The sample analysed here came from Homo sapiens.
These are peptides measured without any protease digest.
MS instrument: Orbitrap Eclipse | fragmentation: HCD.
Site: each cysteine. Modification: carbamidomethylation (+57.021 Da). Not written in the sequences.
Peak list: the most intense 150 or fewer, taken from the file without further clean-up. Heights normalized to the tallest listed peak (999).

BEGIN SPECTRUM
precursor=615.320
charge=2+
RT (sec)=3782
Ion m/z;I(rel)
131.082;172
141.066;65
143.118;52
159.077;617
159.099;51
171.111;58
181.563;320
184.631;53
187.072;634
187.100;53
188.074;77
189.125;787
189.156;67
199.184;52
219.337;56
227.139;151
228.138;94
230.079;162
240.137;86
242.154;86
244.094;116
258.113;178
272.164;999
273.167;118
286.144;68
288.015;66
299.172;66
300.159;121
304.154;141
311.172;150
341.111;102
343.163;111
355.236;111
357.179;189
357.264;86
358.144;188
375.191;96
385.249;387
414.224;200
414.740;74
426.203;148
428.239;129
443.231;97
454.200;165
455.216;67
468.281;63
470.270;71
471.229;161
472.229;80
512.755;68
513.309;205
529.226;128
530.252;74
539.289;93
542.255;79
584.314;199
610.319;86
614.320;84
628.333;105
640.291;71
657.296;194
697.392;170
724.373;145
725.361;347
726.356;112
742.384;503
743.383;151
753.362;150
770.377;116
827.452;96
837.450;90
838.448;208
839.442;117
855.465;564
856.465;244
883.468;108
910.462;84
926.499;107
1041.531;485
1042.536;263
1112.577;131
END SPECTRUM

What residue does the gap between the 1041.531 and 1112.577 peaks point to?
Gap: 71.046 | Match: alanine (A) | Residue mass: 71.037

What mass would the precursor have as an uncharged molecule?
It comes to 1228.625 Da, via (m/z − 1.00728) × 2.

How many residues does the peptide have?
12 residues long.

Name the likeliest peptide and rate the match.
1. SALLQDNIADAV: 0.99

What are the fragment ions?
a2 = 131.08 | b2-H2O = 141.07 | b2 = 159.08 | int(AD) = 187.07 | int(AD)+i = 188.07 | y2 = 189.13 | int(NI) = 228.14 | int(DN) = 230.08 | int(LQ) = 242.15 | int(QD) = 244.09 | int(ADA) = 258.11 | b3 = 272.16 | b3+i = 273.17 | y3-H2O = 286.14 | int(NIA) = 299.17 | int(IAD) = 300.16 | y3 = 304.15 | int(DNI) = 343.16 | int(LLQ) = 355.24 | y4-H2O = 357.18 | y4 = 375.19 | b4 = 385.25 | y5-H2O = 470.27 | b5 = 513.31 | y6-H2O = 584.31 | b6-H2O = 610.32 | b6 = 628.33 | b7-H2O = 724.37 | b7-NH3 = 725.36 | b7 = 742.38 | b7+i = 743.38 | b8-H2O = 837.45 | b8-NH3 = 838.45 | b8 = 855.47 | b8+i = 856.47 | b9 = 926.50 | b10 = 1041.53 | b10+i = 1042.54 | b11 = 1112.58